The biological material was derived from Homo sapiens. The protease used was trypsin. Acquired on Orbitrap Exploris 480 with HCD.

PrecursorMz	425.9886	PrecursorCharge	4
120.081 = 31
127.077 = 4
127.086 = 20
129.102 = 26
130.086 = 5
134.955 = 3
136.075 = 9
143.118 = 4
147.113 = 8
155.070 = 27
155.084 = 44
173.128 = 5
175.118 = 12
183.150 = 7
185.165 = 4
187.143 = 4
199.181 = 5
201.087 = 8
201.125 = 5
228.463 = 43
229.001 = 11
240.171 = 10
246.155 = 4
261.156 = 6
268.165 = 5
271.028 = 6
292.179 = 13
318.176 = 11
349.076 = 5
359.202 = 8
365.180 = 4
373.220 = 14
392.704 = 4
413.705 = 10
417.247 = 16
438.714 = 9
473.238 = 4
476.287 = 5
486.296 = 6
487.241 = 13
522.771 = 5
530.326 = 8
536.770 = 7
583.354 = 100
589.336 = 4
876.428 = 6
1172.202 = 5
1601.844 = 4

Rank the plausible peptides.
VKDRDDFPVVLVGNK (0.99)

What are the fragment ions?
120.081 (immonium F) | 129.102 (y1-H2O+) | 130.086 (y1-NH3+) | 147.113 (y1+) | 261.156 (y2+) | 318.176 (y3+) | 365.180 (b6++) | 417.247 (y4+) | 438.714 (b7++) | 487.241 (b8++) | 530.326 (y5+) | 536.770 (b9++) | 876.428 (b7+) | 1601.844 (y14+)

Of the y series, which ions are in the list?
y1, y2, y3, y4, y5 and y14.